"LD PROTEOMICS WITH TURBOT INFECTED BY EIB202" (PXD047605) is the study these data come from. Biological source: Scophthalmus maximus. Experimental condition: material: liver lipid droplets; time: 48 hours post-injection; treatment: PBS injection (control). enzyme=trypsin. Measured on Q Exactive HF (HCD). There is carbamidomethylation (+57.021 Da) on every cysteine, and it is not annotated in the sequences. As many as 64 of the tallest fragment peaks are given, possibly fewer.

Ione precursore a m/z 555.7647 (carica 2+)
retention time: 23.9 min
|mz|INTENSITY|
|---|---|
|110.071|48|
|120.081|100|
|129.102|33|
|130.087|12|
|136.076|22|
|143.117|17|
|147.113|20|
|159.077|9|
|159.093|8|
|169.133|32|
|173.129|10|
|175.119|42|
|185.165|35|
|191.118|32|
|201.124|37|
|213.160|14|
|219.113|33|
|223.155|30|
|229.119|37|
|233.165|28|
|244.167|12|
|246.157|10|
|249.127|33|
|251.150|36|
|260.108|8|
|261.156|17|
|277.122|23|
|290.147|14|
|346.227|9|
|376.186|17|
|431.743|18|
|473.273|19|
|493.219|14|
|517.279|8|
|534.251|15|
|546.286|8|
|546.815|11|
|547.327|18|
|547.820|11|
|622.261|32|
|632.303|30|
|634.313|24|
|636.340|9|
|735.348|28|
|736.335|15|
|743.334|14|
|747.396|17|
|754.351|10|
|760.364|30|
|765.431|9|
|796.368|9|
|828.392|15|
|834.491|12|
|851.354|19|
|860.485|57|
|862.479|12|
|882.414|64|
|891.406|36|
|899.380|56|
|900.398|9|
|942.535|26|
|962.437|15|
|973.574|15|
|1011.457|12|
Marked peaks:
ion	m/z
imm. F	120.081
y1	175.119
a2	201.124
b2	229.119
y2	246.157
b3	376.186
y4	493.219
y5	622.261
y6	735.348
y7	882.414
y8	1011.457
Candidate: VEFLECSAR [99%]
Molecular formula: C47H75N13O16S; Monoisotopic mass: 1109.5175 Da; Precursor error: -2.4 ppm; Share of listed intensity explained: 27%; Bond coverage: 7 of 8; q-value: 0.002; Precursor neutral mass: 1109.515 Da; Order not fixed by the main ion series: C6-S7